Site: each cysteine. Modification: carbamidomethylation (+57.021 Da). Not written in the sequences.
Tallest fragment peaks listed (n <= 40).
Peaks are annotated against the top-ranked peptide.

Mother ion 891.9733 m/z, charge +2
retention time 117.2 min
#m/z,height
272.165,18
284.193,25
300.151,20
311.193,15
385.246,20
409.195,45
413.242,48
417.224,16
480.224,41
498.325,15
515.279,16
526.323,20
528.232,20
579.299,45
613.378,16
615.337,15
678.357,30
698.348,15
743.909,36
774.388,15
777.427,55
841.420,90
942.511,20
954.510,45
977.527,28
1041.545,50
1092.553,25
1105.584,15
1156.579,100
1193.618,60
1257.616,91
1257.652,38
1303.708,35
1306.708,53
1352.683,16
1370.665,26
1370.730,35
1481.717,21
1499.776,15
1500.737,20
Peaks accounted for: 1156.579 (y10); 1257.616 (y11); 841.420 (y7); 1193.618 (y11-CH4SO); 777.427 (y7-CH4SO); 1306.708 (y12-CH4SO); 1041.545 (y9); 413.242 (b4); 954.510 (y8); 579.299 (y5); 480.224 (y4); 1303.708 (b12); 678.357 (y6); 284.193 (b3); 1481.717 (y13-H2O); 385.246 (a4); 526.323 (b5); 942.511 (b9); 1352.683 (y12-H2O); 1105.584 (b10)
Ranked matches: {"IGIELTDSLYVVASM(+15.99)R": "99%"}
Modifications: oxidation on M15
Molecular formula: C78H131N19O26S
Calculated monoisotopic mass: 1781.9233 Da
Error: +4.9 ppm
From protein: phosphoenolpyruvate carboxykinase (GTP) (D915_000563, A0A4E0RNQ1)
Position in protein: 187-202
Taxon: Fasciola hepatica
Precursor neutral mass: 1781.932 Da
Residues whose order the peaks leave open: I1-I3, A13-R16

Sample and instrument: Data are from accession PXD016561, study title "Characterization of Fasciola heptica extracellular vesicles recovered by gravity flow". Sample: Fasciola hepatica. Recorded for this sample: material: extracellular vesicles from excretory-secretory products; time: adult stage, 5 h culture; extract: gravity flow dialysis isolation. The sample was digested using trypsin.